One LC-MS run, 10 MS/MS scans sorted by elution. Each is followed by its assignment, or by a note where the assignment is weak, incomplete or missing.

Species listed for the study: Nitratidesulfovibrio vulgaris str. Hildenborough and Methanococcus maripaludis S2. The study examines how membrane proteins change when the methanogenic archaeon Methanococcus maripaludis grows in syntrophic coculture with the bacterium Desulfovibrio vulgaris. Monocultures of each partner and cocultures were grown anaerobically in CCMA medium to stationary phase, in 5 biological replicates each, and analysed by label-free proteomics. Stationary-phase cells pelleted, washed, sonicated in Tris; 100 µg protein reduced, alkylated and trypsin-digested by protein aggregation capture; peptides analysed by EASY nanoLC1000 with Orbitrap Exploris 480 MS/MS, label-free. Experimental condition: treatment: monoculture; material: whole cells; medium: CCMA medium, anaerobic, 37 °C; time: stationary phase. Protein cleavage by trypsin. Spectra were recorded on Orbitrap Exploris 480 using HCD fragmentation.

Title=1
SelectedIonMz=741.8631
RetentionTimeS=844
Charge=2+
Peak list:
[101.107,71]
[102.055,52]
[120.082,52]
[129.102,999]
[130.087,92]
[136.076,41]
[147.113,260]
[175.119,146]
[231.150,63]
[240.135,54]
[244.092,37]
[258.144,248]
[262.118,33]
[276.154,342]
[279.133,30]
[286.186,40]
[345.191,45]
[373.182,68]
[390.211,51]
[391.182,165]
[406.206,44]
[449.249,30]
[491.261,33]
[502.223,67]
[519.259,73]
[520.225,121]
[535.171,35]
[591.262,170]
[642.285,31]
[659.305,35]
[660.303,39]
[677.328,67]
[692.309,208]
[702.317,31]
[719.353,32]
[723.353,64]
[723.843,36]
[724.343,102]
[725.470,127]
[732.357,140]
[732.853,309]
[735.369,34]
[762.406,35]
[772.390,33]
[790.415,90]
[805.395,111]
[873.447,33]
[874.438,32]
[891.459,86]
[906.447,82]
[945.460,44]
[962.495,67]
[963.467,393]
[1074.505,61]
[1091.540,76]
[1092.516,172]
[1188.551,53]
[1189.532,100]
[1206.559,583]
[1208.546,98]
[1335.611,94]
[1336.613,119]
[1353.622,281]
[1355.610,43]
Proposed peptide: KFNEGTLTAEDEK as its M+1 isotope
Confidence: almost certain, 99%
Cleavages seen: 11 of 12; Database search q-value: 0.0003; Order taken from the database: F2-N3
Marked peaks:
ion	m/z
a1	101.11
immonium E	102.06
immonium F	120.08
y1-H2O	129.10
y1-NH3	130.09
y1	147.11
internal-NE	244.09
y2-H2O	258.14
internal-FN	262.12
y2	276.15
b3-NH3	373.18
b3	390.21
y3	391.18
a4	491.26
b4-NH3	502.22
b4	519.26
y4	520.23
y5	591.26
b6-NH3	660.30
b6	677.33
y6	692.31
precursor-H2O^2	732.36
precursor-NH3^2	732.85
b7-H2O	772.39
b7	790.42
y7	805.40
b8-H2O	873.45
b8-NH3	874.44
b8	891.46
y8	906.45
b9-NH3	945.46
b9	962.50
y9	963.47
b10-NH3	1074.51
b10	1091.54
y10	1092.52
b11-H2O	1188.55
b11-NH3	1189.53
b11	1206.56
b12	1335.61
y12-NH3	1336.61
y12	1353.62

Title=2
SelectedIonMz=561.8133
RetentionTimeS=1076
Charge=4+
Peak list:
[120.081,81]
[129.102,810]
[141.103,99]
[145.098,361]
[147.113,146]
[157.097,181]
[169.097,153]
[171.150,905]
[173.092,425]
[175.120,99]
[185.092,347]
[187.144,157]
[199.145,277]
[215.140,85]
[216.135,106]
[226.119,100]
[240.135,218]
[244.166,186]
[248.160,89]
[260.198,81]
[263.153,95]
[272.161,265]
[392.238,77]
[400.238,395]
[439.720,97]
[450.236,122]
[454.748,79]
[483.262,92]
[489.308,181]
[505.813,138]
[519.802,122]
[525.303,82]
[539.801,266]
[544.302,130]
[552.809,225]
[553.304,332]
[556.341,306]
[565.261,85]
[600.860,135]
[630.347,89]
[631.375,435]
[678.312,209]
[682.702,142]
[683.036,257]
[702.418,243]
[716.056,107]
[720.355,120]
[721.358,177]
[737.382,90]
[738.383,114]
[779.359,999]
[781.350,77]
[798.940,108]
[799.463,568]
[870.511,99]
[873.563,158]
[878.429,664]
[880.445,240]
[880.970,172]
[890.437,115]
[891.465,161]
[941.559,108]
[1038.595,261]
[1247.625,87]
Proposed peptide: not identified

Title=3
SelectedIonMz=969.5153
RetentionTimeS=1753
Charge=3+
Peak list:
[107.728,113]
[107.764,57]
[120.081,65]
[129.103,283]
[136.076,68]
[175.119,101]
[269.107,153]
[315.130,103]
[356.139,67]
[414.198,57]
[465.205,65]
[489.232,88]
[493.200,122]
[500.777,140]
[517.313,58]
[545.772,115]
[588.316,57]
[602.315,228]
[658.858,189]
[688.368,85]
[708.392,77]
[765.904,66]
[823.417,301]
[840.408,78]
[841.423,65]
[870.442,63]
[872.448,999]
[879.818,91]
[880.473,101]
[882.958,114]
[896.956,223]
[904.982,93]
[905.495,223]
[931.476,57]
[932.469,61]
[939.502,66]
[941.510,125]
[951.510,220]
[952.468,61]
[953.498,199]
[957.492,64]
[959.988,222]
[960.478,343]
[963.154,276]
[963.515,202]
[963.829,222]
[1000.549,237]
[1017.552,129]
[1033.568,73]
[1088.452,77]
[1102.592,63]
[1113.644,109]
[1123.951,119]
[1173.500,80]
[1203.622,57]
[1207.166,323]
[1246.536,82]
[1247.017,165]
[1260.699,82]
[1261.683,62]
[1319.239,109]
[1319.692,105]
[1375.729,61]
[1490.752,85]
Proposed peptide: MHSHPLHHLLIVDDFLKPEEAGTLR as its M+1 isotope
Confidence: almost certain, 99%
Cleavages seen: 16 of 24; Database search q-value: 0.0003; Order taken from the database: M1-H2, P5-H7, P18-E20, A21-L24
Marked peaks:
ion	m/z
immonium F	120.08
y1	175.12
b2	269.11
b3	356.14
a4	465.21
b8^2	489.23
b4	493.20
y9^2	500.78
y5	517.31
b9^2	545.77
b10^2	602.32
b11^2	658.86
y12^2	688.37
b12^2	708.39
b13^2	765.90
b14^2	823.42
y8	872.45
y23^3	879.82
b15^2	896.96
b16^2	953.50
precursor-NH3^3	963.52
y9	1000.55
b17^2	1017.55
y18^2	1033.57
y10	1113.64
b10	1203.62
y21^2	1207.17
y11	1260.70
y12	1375.73
y13	1490.75

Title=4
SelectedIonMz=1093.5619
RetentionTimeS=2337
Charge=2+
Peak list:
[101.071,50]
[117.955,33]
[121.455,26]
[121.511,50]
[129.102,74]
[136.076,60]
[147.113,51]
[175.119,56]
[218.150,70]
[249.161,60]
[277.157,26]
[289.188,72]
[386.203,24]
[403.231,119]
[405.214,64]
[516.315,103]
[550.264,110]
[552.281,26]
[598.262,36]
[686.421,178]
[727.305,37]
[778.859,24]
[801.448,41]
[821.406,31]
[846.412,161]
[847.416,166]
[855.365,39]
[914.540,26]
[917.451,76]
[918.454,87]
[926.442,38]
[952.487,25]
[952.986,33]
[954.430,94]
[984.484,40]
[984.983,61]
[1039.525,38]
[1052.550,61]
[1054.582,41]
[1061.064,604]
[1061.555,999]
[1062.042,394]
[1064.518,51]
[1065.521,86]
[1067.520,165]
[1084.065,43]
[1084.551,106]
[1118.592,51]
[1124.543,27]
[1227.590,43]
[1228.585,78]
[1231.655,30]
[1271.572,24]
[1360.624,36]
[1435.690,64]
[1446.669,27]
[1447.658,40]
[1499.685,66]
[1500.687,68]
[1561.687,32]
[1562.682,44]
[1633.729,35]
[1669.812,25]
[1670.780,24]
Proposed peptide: YYRDEQVIGM(+15.99)IDGILNAAK as its M+1 isotope
Confidence: almost certain, 99%
Cleavages seen: 15 of 18; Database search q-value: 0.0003; Order taken from the database: Y1-D4
Marked peaks:
ion	m/z
immonium Q	101.07
y1-H2O	129.10
immonium Y	136.08
y1	147.11
y2	218.15
y3	289.19
y4-NH3	386.20
y4	403.23
y5	516.32
b4	598.26
y7	686.42
b5	727.31
b13^2	778.86
y8	801.45
b6	855.37
y9	914.54
a7	926.44
b7	954.43
b17^2	984.48
b17^2 isotope	984.98
a8	1039.53
b8	1067.52
precursor-NH3^2	1084.55
y11	1118.59
b9	1124.54
b10	1271.57
b12-CH4SO	1435.69
b12	1499.69
b12 isotope	1500.69

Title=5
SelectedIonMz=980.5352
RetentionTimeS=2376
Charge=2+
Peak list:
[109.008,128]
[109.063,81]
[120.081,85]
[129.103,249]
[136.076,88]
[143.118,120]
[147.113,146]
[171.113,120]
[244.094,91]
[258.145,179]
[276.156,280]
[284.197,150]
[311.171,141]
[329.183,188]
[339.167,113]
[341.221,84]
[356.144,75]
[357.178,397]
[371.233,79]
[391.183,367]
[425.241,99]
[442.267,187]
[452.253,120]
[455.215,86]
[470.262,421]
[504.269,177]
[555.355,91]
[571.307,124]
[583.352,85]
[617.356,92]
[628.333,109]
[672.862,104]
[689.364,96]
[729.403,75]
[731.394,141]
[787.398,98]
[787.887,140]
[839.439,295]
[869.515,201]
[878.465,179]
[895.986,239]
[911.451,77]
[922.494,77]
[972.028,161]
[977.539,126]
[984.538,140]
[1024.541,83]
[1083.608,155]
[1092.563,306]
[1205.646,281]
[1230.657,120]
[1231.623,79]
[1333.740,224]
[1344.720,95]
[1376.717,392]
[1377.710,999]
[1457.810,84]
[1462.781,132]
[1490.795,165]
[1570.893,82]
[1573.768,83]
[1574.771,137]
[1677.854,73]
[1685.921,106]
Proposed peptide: EGGLIIPEEVYNSAQLVK as its M+1 isotope
Confidence: less likely, 25%
Competing matches: EGGIIIPEEVYNSAQIVK as its M+1 isotope [less likely, 25%]; EGGIIIPEEVYNSAQLVK as its M+1 isotope [less likely, 25%]
Leucine and isoleucine cannot be told apart here.
Marked peaks (top candidate):
ion	m/z
y1-H2O	129.10
immonium Y	136.08
y1	147.11
b3	244.09
internal-GLI	284.20
a4	329.18
b4-H2O	339.17
internal-QLV	341.22
internal-PEE	356.14
b4	357.18
a5	442.27
b5-H2O	452.25
internal-PEEV	455.22
b5	470.26
a6	555.36
b6	583.35
y8	922.49
y12	1376.72
y12 isotope	1377.71

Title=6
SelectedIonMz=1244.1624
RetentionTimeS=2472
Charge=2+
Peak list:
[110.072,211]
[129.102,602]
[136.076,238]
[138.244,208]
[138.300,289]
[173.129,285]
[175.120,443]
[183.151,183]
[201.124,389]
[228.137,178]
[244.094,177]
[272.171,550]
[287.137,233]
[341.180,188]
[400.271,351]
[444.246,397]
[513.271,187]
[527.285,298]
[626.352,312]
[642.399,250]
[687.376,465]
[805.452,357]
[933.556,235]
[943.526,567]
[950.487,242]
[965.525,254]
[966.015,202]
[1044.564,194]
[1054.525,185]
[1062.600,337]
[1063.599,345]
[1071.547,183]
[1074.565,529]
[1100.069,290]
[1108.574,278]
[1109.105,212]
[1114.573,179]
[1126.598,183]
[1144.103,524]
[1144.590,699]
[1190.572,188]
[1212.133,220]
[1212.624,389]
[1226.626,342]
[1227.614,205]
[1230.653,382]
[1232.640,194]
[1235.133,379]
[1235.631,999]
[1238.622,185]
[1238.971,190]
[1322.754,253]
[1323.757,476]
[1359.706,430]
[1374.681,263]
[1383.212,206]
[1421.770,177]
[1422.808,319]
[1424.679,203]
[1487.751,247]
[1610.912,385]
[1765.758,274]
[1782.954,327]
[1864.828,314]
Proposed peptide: SIAQSAFGDSTVFIEKYLEKPR as its M+1 isotope
Confidence: more likely than not, 75%
Competing matches: SIAQ(+0.98)SAFGDSTVFIEKYLEKPR [less likely, 10%]
The extra dalton could be deamidation or an isotope peak.
Marked peaks (top candidate):
ion	m/z
immonium Y	136.08
a2	173.13
y1	175.12
b2	201.12
y2	272.17
internal-AQS	287.14
y3	400.27
y5	642.40
y6	805.45
y7	933.56
y8	1062.60
y8 isotope	1063.60
precursor-NH3^2	1235.13
precursor-NH3^2 isotope	1235.63
y10	1322.75
y10 isotope	1323.76

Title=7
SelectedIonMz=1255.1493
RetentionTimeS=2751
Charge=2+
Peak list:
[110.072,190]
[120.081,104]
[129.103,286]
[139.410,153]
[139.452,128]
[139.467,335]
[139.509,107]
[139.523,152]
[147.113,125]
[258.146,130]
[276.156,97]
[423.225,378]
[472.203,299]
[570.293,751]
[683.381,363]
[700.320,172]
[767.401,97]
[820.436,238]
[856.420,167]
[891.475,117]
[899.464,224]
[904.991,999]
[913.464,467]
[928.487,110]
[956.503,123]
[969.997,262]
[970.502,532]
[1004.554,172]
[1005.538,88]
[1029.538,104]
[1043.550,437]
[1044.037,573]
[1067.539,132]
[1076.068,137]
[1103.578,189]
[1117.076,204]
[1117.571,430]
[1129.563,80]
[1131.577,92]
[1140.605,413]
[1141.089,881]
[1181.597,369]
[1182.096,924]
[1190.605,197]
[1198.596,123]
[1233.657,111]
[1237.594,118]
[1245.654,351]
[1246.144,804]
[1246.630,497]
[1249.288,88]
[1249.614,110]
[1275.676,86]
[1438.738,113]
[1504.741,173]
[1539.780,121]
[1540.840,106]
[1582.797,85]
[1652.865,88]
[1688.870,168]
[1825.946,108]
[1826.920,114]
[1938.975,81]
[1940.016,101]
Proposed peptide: IDENIDGVITYRDLAHLFFEK as its M+1 isotope
Confidence: highly likely, 90%
Competing matches: IDENIDGVITYRDLAHIFFEK as its M+1 isotope [less likely, 5%]
Leucine and isoleucine cannot be told apart here.
Cleavages seen: 16 of 20; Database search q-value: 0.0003; Order taken from the database: I1-D2, I5-D6, G7-V8, R12-D13
Marked peaks (top candidate):
ion	m/z
immonium H	110.07
immonium F	120.08
y1-H2O	129.10
y1	147.11
y2-H2O	258.15
y2	276.16
y3	423.23
b4	472.20
y4	570.29
y5	683.38
b6	700.32
y6	820.44
b8	856.42
y7	891.48
y15^2	904.99
b16^2	913.46
b17^2	970.00
b17^2 isotope	970.50
y8	1004.55
b18^2	1043.55
y18-NH3^2	1067.54
y18^2	1076.07
b19^2	1117.08
b19^2 isotope	1117.57
y19-H2O^2	1131.58
y19^2	1140.61
b20^2	1181.60
b20^2 isotope	1182.10
precursor-H2O^2	1245.65
precursor-NH3^2	1246.14
y10	1275.68
y11	1438.74
b13	1504.74
y12	1539.78
y13	1652.87
b15	1688.87
b17	1938.98

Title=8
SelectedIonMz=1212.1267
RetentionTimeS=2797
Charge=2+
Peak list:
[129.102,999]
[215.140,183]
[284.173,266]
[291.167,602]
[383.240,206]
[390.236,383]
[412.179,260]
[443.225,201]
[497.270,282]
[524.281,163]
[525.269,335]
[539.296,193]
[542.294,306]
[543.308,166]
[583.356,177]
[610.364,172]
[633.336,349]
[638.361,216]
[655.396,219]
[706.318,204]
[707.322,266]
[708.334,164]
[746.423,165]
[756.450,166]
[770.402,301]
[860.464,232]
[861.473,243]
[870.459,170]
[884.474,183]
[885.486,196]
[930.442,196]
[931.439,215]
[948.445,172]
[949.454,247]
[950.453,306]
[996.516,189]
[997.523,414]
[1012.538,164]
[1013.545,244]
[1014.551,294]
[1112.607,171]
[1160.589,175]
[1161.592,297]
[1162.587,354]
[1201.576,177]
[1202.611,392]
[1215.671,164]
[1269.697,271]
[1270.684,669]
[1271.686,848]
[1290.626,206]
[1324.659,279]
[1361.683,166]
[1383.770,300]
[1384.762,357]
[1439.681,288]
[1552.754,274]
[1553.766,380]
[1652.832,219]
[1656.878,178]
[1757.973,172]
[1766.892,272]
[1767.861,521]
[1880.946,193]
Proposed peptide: VGTGNLIDVLDYYHNLGWVSGK as its M+3 isotope
Confidence: highly likely, 90%
Cleavages seen: 10 of 21; Order taken from the database: V1-N5, I7-D8, V9-Y12, G17-W18, S20-K22
Marked peaks:
ion	m/z
a2	129.10
y3	291.17
y4	390.24
b5-NH3	412.18
b6-H2O	524.28
b6-NH3	525.27
b6	542.29
y6	633.34
y7	746.42
b8	770.40
y8	860.46
y8 isotope	861.47
y17^2	996.52
y9	997.52
y10	1160.59
y10 isotope	1161.59
y10 2nd isotope	1162.59

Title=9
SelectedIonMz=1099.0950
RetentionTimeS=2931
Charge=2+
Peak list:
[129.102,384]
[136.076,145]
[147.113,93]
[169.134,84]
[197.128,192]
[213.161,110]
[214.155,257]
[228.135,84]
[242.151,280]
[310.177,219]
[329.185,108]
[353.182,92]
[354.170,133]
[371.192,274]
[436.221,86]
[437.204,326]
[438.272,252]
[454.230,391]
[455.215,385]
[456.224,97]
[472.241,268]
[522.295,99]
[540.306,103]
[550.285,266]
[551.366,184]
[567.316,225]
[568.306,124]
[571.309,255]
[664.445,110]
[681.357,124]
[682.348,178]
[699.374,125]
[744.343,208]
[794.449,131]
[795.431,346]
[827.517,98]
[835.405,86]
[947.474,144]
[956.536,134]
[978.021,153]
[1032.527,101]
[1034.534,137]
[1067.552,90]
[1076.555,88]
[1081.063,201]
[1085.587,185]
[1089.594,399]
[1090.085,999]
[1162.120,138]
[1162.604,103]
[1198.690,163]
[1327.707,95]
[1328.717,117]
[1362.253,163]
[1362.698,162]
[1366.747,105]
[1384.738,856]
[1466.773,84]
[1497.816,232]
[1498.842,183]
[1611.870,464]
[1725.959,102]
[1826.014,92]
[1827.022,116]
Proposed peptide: QLETINIGELEEYILKYK as its M+1 isotope
Confidence: almost certain, 99%
Cleavages seen: 16 of 17; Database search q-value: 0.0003; Order taken from the database: Q1-L2
Marked peaks:
ion	m/z
y1-H2O	129.10
immonium Y	136.08
y1	147.11
a2	214.16
internal-IN	228.14
b2	242.15
y2	310.18
internal-TIN	329.19
b3-H2O	353.18
b3-NH3	354.17
b3	371.19
y3	438.27
b4-H2O	454.23
b4-NH3	455.22
b4	472.24
y4	551.37
b5-H2O	567.32
b5-NH3	568.31
y5	664.45
b6-H2O	681.36
b6-NH3	682.35
b6	699.37
b7-H2O	794.45
b7-NH3	795.43
y6	827.52
y7	956.54
y16^2	978.02
y8	1085.59
precursor-H2O^2	1089.59
precursor-NH3^2	1090.09
y9	1198.69
y10	1327.71
y10 isotope	1328.72
y11-H2O	1366.75
y11	1384.74
y12	1497.82
y13	1611.87
y15	1826.01
y15 isotope	1827.02

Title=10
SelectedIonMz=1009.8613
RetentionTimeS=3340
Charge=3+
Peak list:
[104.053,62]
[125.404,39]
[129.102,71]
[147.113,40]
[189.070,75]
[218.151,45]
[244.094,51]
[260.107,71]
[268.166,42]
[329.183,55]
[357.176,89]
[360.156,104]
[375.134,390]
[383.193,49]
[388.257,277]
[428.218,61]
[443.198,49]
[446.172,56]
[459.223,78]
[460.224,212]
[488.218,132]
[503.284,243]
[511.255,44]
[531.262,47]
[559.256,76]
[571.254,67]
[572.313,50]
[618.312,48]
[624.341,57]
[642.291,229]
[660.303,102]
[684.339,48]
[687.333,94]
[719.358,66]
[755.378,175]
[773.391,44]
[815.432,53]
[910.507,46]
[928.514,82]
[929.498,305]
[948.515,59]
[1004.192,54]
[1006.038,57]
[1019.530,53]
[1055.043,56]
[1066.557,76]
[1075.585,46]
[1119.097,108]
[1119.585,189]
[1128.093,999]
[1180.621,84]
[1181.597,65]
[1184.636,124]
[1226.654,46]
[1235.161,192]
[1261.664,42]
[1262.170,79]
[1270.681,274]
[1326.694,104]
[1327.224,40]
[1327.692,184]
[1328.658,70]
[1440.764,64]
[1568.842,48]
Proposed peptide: MGADIATIPFDVLDKLFNHPLTDN(+0.98)GIAK
Confidence: about even, 60%
Competing matches: MGADIATIPFDVIDKLFNHPLTDN(+0.98)GIAK [less likely, 35%]
Leucine and isoleucine cannot be told apart here.
Marked peaks (top candidate):
ion	m/z
immonium M	104.05
y1-H2O	129.10
y1	147.11
b2	189.07
y2	218.15
internal-GAD	244.09
b3	260.11
internal-GADI	357.18
internal-PFD	360.16
b4	375.13
y4	388.26
internal-PFDV	459.22
a5	460.22
b5	488.22
y5	503.28
a6	531.26
b6	559.26
internal-PFDVL	572.31
y6	618.31
b7-H2O	642.29
b7	660.30
internal-PFDVLD	687.33
y7	719.36
b8-H2O	755.38
b8	773.39
y9	929.50
y17^2	948.52
precursor-NH3^3	1004.19
y18^2	1006.04
y10	1066.56
y20-H2O^2	1119.10
y20-NH3^2	1119.59
y20^2	1128.09
y21^2	1184.64
y22-NH3^2	1226.65
y22^2	1235.16
y23-H2O^2	1261.66
y23-NH3^2	1262.17
y23^2	1270.68
y24^2	1327.22
y13	1440.76
y14	1568.84